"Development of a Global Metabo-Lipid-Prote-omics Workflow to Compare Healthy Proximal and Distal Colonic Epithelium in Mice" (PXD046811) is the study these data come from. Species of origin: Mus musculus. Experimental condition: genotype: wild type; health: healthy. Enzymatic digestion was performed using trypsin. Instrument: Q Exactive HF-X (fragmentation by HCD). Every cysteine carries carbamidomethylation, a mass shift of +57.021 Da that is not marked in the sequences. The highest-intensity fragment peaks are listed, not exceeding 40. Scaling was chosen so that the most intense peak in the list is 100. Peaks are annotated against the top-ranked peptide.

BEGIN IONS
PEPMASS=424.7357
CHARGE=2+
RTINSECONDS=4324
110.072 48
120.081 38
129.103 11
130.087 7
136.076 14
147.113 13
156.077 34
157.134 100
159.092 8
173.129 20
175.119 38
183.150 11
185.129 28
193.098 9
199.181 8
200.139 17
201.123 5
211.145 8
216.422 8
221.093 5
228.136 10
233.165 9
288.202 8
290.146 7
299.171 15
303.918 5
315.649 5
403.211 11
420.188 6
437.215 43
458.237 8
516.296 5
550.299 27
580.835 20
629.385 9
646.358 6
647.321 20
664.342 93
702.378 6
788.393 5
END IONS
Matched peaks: 157.13 a2 | 664.34 y5 | 437.22 y3 | 175.12 y1 | 120.08 imm(F) | 185.13 b2 | 550.30 y4 | 647.32 y5-NH3 | 200.14 LN-CO internal | 299.17 b3 | 228.14 LN internal | 290.15 y2 | 420.19 y3-NH3
Candidate peptides: {"ALNIFDR": "near certain, 99%"}
Monoisotopic mass: 847.4552 Da
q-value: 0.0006
From protein: Arginine-hydroxylase NDUFAF5, mitochondrial (Ndufaf5, A2APY7)
Position in protein: 43-49
Neutral mass: 847.457 Da
Order not fixed by the main ion series: A1-L2